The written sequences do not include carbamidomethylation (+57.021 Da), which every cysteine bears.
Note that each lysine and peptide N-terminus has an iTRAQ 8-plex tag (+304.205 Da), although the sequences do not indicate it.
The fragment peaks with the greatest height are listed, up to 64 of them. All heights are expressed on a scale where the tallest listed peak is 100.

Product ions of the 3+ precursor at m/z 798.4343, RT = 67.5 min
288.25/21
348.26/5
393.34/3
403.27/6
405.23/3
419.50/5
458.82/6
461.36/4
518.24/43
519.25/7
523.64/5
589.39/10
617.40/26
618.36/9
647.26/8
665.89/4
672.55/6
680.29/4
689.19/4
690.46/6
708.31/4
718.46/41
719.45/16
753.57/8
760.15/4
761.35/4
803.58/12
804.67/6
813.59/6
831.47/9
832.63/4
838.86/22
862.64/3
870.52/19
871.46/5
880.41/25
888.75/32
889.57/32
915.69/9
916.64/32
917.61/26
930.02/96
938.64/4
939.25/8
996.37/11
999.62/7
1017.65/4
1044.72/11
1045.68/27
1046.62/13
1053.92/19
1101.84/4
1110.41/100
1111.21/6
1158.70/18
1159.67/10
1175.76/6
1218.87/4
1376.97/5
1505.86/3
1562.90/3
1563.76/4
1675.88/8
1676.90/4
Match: NGLTLIELW(diox)EGLTVDDIR
ID confidence: fairly confident, 90%
Molecular formula: C99[13C]7H173N26[15N]O35
Precursor error: +0.8 ppm
Bond coverage: 15 of 17
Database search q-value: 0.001
Neutral mass: 2392.281 Da
Ions assigned: 288.25 (y2), 403.27 (y3), 518.24 (y4), 519.25 (y4 iso1), 589.39 (b3), 617.40 (y5), 665.89 (y11-H2O 2+), 672.55 (b4-H2O), 689.19 (b9 2+), 690.46 (b4), 718.46 (y6), 719.45 (y6 iso1), 753.57 (b10 2+), 803.58 (b5), 804.67 (b5 iso1), 813.59 (y7-H2O), 831.47 (y7), 832.63 (y7 iso1), 838.86 (b12 2+), 870.52 (y8-H2O), 888.75 (b13 2+ or y8), 916.64 (b6), 930.02 (b14-H2O 2+ or b14-NH3 2+), 938.64 (b14 2+), 996.37 (b15 2+), 999.62 (y9-H2O), 1044.72 (b16-H2O 2+), 1045.68 (b7), 1046.62 (b7 iso1), 1053.92 (b16 2+), 1110.41 (b17 2+), 1158.70 (b8), 1159.67 (b8 iso1), 1376.97 (b9), 1505.86 (b10), 1562.90 (b11), 1563.76 (b11 iso1), 1675.88 (b12), 1676.90 (b12 iso1)

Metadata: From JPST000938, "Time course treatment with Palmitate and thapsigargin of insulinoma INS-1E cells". The sample derives from Rattus rattus. Peptides were generated by digestion with trypsin. Acquisition: CID on LTQ Orbitrap Velos. Low-resolution MS/MS; allow 0.5 m/z on fragment masses.